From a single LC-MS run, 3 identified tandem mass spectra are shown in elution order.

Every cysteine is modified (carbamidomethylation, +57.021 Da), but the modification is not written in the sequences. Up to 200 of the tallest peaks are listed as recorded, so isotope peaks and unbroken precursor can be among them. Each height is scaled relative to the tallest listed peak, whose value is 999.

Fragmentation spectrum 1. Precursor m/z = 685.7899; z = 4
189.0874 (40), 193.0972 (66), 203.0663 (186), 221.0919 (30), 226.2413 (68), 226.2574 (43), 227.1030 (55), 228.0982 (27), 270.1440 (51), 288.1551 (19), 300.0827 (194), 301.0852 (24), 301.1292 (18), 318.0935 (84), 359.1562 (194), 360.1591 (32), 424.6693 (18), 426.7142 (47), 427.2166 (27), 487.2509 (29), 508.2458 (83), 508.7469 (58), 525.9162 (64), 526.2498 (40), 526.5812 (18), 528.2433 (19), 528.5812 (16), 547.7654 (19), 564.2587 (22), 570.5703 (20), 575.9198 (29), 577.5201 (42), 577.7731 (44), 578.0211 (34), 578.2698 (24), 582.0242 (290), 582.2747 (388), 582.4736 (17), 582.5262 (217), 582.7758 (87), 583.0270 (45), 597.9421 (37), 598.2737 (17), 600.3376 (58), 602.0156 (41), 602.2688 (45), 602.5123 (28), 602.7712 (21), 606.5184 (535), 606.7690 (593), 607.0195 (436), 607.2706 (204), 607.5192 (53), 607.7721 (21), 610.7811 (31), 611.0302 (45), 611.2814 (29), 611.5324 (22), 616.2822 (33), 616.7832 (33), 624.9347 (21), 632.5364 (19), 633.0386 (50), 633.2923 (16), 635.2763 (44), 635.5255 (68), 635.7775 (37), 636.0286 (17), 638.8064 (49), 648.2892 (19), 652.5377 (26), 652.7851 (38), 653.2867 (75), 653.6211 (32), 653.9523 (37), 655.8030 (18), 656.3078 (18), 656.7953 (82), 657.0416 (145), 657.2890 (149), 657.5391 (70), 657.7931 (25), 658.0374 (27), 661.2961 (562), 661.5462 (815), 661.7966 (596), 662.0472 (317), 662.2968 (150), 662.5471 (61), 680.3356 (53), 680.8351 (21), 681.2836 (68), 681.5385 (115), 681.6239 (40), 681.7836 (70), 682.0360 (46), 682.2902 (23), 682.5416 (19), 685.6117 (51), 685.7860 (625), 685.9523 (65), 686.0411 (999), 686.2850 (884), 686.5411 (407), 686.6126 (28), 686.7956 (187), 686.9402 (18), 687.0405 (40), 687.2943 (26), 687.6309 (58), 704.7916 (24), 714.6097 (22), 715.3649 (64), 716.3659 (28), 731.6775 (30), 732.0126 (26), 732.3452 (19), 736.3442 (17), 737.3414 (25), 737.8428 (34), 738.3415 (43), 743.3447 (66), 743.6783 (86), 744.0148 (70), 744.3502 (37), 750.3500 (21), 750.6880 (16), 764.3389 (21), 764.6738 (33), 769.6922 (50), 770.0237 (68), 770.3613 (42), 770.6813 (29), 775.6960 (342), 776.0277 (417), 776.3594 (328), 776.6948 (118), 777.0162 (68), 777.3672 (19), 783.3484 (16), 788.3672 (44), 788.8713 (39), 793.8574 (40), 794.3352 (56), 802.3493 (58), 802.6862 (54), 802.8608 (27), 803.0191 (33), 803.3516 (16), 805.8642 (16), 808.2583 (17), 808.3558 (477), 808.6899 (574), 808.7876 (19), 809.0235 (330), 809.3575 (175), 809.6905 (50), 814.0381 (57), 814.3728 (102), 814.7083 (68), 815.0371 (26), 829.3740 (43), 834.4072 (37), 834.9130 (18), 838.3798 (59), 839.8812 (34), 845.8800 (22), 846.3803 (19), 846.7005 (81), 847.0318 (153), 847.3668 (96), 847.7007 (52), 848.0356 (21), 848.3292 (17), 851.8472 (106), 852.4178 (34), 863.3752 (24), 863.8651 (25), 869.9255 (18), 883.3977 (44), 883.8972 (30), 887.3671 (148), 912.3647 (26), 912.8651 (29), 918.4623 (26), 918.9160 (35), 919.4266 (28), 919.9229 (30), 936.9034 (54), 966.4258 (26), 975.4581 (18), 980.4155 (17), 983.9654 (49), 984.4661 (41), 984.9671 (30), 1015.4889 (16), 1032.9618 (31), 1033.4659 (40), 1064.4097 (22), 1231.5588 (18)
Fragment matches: 359.1562 [y(4)]; 487.2509 [y(5)]; 600.3376 [y(6)]; 715.3649 [y(7)]; 852.4178 [y(8)]; 426.7142 [y(8)(2+)]; 1015.4889 [y(9)]; 508.2458 [y(9)(2+)]; 1231.5588 [y(11)]; 616.2822 [y(11)(2+)]; 680.3356 [y(12)(2+)]; 737.8428 [y(13)(2+)]; 788.3672 [y(14)(2+)]; 525.9162 [y(14)(3+)]; 845.8800 [y(15)(2+)]; 564.2587 [y(15)(3+)]; 597.9421 [y(16)(3+)]; 808.3558 [y(21)(3+)]; 606.5184 [y(21)(4+)]; 846.7005 [y(22)(3+)]; 635.2763 [y(22)(4+)]; 203.0663 [b(2)]; 318.0935 [b(3)]; 834.4072 [y(8)-18]; 300.0827 [b(3)-18]; 764.3389 [b(7)-18]; 661.2961 [parent-98(4+)]; 681.2836 [parent-18(4+)]; 681.5385 [parent-17(4+)]; 685.7860 [parent(4+)]; 301.0852 [b(3)-18 13C]; 360.1591 [y(4) 13C]; 427.2166 [y(8)(2+) 13C]; 508.7469 [y(9)(2+) 13C]; 526.2498 [y(14)(3+) 13C]; 526.5812 [y(14)(3+) 13C2]; 598.2737 [y(16)(3+) 13C]; 606.7690 [y(21)(4+) 13C]; 607.0195 [y(21)(4+) 13C2]; 607.2706 [y(21)(4+) 13C3]; 616.7832 [y(11)(2+) 13C]; 635.5255 [y(22)(4+) 13C]; 635.7775 [y(22)(4+) 13C2]; 636.0286 [y(22)(4+) 13C3]; 661.5462 [parent-98(4+) 13C]; 661.7966 [parent-98(4+) 13C2]; 662.0472 [parent-98(4+) 13C3]; 680.8351 [y(12)(2+) 13C]; 681.7836 [parent-17(4+) 13C]; 682.0360 [parent-17(4+) 13C2]; 682.2902 [parent-17(4+) 13C3]; 686.0411 [parent(4+) 13C]; 716.3659 [y(7) 13C]; 738.3415 [y(13)(2+) 13C]; 788.8713 [y(14)(2+) 13C]; 808.6899 [y(21)(3+) 13C]; 809.0235 [y(21)(3+) 13C2]; 809.3575 [y(21)(3+) 13C3]; 846.3803 [y(15)(2+) 13C]; 847.0318 [y(22)(3+) 13C]; 847.3668 [y(22)(3+) 13C2]; 847.7007 [y(22)(3+) 13C3]
Best hit: DSDPPRNS[Phospho]TDTDKSEYHDLKPEGG
Confidence: high
Lower-ranked matches: DSDPPRNST[Phospho]DTDKSEYHDLKPEGG (very low)
The doubt is over which residue is modified.

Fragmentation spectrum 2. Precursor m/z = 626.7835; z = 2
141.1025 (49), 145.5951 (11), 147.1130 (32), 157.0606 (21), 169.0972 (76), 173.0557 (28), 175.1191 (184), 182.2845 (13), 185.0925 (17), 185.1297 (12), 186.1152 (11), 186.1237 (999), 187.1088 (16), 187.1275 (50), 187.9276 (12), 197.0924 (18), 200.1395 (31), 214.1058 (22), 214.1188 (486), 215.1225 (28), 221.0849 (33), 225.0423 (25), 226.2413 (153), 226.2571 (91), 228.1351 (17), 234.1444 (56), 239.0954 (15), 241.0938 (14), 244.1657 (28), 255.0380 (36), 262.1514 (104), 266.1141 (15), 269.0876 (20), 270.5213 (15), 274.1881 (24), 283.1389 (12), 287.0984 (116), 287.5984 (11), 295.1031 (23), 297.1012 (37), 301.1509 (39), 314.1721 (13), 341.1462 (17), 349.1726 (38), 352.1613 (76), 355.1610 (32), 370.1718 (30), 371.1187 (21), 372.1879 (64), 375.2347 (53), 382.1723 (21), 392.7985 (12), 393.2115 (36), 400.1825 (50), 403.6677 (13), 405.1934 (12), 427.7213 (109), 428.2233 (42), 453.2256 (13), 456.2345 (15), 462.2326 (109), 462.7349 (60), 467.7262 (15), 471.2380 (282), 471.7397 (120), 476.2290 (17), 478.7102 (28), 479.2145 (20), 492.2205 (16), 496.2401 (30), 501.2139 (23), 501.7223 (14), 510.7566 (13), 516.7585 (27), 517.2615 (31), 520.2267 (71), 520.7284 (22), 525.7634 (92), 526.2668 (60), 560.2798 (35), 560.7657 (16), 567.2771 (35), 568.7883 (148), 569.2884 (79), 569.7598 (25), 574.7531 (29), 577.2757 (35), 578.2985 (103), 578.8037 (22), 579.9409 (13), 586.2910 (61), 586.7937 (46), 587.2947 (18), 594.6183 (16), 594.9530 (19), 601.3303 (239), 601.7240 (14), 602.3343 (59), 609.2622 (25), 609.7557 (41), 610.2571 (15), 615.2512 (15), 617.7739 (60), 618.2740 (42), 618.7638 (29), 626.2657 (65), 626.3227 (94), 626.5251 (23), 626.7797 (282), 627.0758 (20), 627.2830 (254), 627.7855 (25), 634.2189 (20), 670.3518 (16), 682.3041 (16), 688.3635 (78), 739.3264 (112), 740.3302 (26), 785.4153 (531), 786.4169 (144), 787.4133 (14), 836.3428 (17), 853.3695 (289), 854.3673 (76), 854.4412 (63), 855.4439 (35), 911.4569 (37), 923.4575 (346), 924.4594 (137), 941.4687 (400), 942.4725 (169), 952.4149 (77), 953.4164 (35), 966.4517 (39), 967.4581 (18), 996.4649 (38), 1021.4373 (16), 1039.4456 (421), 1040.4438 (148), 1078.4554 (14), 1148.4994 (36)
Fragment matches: 175.1191 [y(1)]; 262.1514 [y(2)]; 375.2347 [y(3)]; 601.3303 [y(5)]; 688.3635 [y(6)]; 785.4153 [y(7)]; 393.2115 [y(7)(2+)]; 952.4149 [y(8)]; 1039.4456 [y(9)]; 520.2267 [y(9)(2+)]; 569.7598 [y(10)(2+)]; 214.1188 [b(2)]; 301.1509 [b(3)]; 1078.4554 [b(10)]; 670.3518 [y(6)-18]; 854.4412 [y(8)-98]; 427.7213 [y(8)-98(2+)]; 941.4687 [y(9)-98]; 1021.4373 [y(9)-18]; 471.2380 [y(9)-98(2+)]; 197.0924 [b(2)-17]; 283.1389 [b(3)-18]; 370.1718 [b(4)-98]; 634.2189 [b(6)-18]; 186.1237 [a(2)]; 617.7739 [parent-18(2+)]; 626.7797 [parent(2+)]; 169.0972 [internal VS-18]; 185.0925 [internal PS]; 187.1088 [internal VS]; 255.0380 [internal SS[Phospho]]; 187.1275 [a(2) 13C]; 215.1225 [b(2) 13C]; 428.2233 [y(8)-98(2+) 13C]; 471.7397 [y(9)-98(2+) 13C]; 520.7284 [y(9)(2+) 13C]; 602.3343 [y(5) 13C]; 618.2740 [parent-18(2+) 13C]; 627.2830 [parent(2+) 13C]; 627.7855 [parent(2+) 13C2]; 786.4169 [y(7) 13C]; 787.4133 [y(7) 13C2]; 855.4439 [y(8)-98 13C]; 942.4725 [y(9)-98 13C]; 953.4164 [y(8) 13C]; 1040.4438 [y(9) 13C]
Best hit: NVSS[Phospho]PSPEISR
Confidence: very high
Likely interfering peptide: GDNINGDAFDSK, 2+, precursor 626.78. Ions: 147.1130 [y(1)]; 173.0557 [b(2)]; 234.1444 [y(2)]; 287.0984 [b(3)]; 349.1726 [y(3)]; 400.1825 [b(4)]; 496.2401 [y(4)]; 567.2771 [y(5)]; 682.3041 [y(6)]; 739.3264 [y(7)]; 853.3695 [y(8)]; 966.4517 [y(9)]

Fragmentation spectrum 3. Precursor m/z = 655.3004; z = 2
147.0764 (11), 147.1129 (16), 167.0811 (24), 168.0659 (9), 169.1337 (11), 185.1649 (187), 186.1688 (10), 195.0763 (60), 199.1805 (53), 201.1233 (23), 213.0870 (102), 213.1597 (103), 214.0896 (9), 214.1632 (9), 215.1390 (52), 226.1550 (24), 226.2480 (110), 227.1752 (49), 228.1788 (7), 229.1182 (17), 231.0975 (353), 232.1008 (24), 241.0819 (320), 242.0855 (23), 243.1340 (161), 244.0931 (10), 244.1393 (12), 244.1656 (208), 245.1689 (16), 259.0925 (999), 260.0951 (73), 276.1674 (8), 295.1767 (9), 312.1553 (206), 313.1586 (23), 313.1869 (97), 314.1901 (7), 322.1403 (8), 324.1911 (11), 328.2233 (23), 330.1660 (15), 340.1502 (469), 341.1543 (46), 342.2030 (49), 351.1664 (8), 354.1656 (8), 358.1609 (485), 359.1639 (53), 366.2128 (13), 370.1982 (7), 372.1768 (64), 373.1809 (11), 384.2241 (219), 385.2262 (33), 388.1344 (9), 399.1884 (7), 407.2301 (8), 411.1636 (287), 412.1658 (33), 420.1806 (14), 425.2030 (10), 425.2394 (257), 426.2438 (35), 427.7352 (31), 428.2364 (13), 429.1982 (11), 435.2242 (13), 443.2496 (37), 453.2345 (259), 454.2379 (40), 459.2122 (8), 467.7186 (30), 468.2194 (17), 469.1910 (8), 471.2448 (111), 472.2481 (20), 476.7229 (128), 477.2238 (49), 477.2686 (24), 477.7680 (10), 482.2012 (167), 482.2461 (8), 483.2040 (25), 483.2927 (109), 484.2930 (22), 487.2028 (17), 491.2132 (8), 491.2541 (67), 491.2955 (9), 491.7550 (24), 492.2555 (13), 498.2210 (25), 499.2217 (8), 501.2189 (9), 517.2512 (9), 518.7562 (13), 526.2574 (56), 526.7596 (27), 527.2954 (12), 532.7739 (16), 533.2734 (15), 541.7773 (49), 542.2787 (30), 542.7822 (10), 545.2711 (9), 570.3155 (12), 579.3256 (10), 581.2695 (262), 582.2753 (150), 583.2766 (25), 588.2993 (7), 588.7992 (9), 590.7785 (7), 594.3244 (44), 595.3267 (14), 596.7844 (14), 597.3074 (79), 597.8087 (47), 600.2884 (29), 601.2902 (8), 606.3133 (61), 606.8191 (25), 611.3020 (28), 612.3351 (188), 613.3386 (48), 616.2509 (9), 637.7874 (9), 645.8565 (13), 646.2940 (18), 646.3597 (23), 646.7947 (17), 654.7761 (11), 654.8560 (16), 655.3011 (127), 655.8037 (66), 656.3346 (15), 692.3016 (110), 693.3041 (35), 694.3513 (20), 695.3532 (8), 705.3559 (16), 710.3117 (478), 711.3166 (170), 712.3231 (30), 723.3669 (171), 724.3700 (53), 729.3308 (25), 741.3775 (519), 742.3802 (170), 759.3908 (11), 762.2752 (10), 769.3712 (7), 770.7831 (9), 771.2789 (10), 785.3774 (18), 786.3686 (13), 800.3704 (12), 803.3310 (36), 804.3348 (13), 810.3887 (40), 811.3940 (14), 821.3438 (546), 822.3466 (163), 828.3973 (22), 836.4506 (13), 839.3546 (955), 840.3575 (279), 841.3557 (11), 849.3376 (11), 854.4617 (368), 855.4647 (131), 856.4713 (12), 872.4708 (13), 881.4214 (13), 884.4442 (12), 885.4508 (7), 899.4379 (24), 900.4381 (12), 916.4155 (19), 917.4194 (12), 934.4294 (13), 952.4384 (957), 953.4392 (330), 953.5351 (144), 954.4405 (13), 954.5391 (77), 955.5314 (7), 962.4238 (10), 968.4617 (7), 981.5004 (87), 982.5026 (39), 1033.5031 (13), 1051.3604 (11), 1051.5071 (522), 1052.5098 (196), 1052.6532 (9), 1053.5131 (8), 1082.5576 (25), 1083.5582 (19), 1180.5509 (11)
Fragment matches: 147.1129 [y(1)]; 244.1656 [y(2)]; 411.1636 [y(3)]; 482.2012 [y(4)]; 581.2695 [y(5)]; 710.3117 [y(6)]; 839.3546 [y(7)]; 420.1806 [y(7)(2+)]; 952.4384 [y(8)]; 476.7229 [y(8)(2+)]; 1051.5071 [y(9)]; 526.2574 [y(9)(2+)]; 1180.5509 [y(10)]; 590.7785 [y(10)(2+)]; 259.0925 [b(2)]; 358.1609 [b(3)]; 471.2448 [b(4)]; 600.2884 [b(5)]; 729.3308 [b(6)]; 828.3973 [b(7)]; 899.4379 [b(8)]; 226.1550 [y(2)-18]; 313.1869 [y(3)-98]; 384.2241 [y(4)-98]; 483.2927 [y(5)-98]; 612.3351 [y(6)-98]; 692.3016 [y(6)-18]; 741.3775 [y(7)-98]; 821.3438 [y(7)-18]; 854.4617 [y(8)-98]; 934.4294 [y(8)-18]; 427.7352 [y(8)-98(2+)]; 467.7186 [y(8)-18(2+)]; 953.5351 [y(9)-98]; 1033.5031 [y(9)-18]; 477.2686 [y(9)-98(2+)]; 517.2512 [y(9)-18(2+)]; 241.0819 [b(2)-18]; 340.1502 [b(3)-18]; 453.2345 [b(4)-18]; 810.3887 [b(7)-18]; 881.4214 [b(8)-18]; 968.4617 [b(9)-98]; 231.0975 [a(2)]; 330.1660 [a(3)]; 443.2496 [a(4)]; 606.3133 [parent-98(2+)]; 646.2940 [parent-18(2+)]; 655.3011 [parent(2+)]; 185.1649 [internal VI-28]; 201.1233 [internal EV-28]; 213.1597 [internal VI]; 215.1390 [internal IE-28]; 229.1182 [internal EV]; 243.1340 [internal IE]; 324.1911 [internal EVI-18]; 342.2030 [internal EVI]; 354.1656 [internal IEE-18]; 372.1768 [internal IEE]; 429.1982 [internal EEVA]; 186.1688 [internal VI-28 13C]; 214.1632 [internal VI 13C]; 232.1008 [a(2) 13C]; 242.0855 [b(2)-18 13C]; 244.1393 [internal IE 13C]; 245.1689 [y(2) 13C]; 260.0951 [b(2) 13C]; 314.1901 [y(3)-98 13C]; 341.1543 [b(3)-18 13C]; 359.1639 [b(3) 13C]; 373.1809 [internal IEE 13C]; 385.2262 [y(4)-98 13C]; 412.1658 [y(3) 13C]; 428.2364 [y(8)-98(2+) 13C]; 454.2379 [b(4)-18 13C]; 468.2194 [y(8)-18(2+) 13C]; 472.2481 [b(4) 13C]; 477.2238 [y(8)(2+) 13C]; 477.7680 [y(9)-98(2+) 13C]; 483.2040 [y(4) 13C]; 484.2930 [y(5)-98 13C]; 526.7596 [y(9)(2+) 13C]; 582.2753 [y(5) 13C]; 583.2766 [y(5) 13C2]; 601.2902 [b(5) 13C]; 606.8191 [parent-98(2+) 13C]; 613.3386 [y(6)-98 13C]; 646.7947 [parent-18(2+) 13C]; 655.8037 [parent(2+) 13C]; 693.3041 [y(6)-18 13C]; 711.3166 [y(6) 13C]; 712.3231 [y(6) 13C2]; 742.3802 [y(7)-98 13C]; 811.3940 [b(7)-18 13C]; 822.3466 [y(7)-18 13C]; 840.3575 [y(7) 13C]; 841.3557 [y(7) 13C2]; 855.4647 [y(8)-98 13C]; 856.4713 [y(8)-98 13C2]; 900.4381 [b(8) 13C]; 953.4392 [y(8) 13C]; 954.4405 [y(8) 13C2]; 954.5391 [y(9)-98 13C]; 1052.5098 [y(9) 13C]; 1053.5131 [y(9) 13C2]
Best hit: EEVIEEVAS[Phospho]PK
Confidence: very high
Likely interfering peptide: LLTPVEEGPTPR, 2+, precursor 654.86. Ions: 227.1752 [b(2)]; 328.2233 [b(3)]; 527.2954 [y(5)]; 656.3346 [y(6)]; 785.3774 [y(7)]; 884.4442 [y(8)]; 981.5004 [y(9)]

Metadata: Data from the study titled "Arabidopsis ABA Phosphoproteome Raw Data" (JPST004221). Source species: Arabidopsis thaliana. The study tracks how the Arabidopsis phosphoproteome responds to abscisic acid over time in shoots and roots. Two-week-old wild-type Col-0 seedlings were treated with 50 µM ABA for 0, 15, 30 and 90 min, with three independent biological replicates per condition. Phosphopeptides enriched by HAMMOC (hydroxy acid-modified metal oxide chromatography); label-free quantification by data-dependent acquisition on a Q Exactive. Experimental condition: strain: Col-0; genotype: wild type; material: root; treatment: abscisic acid (ABA); dose: 50 µM; time: 0 min; extract: phosphopeptide enrichment (HAMMOC). Digestion protease: trypsin. Instrument: Q Exactive; fragmentation: HCD.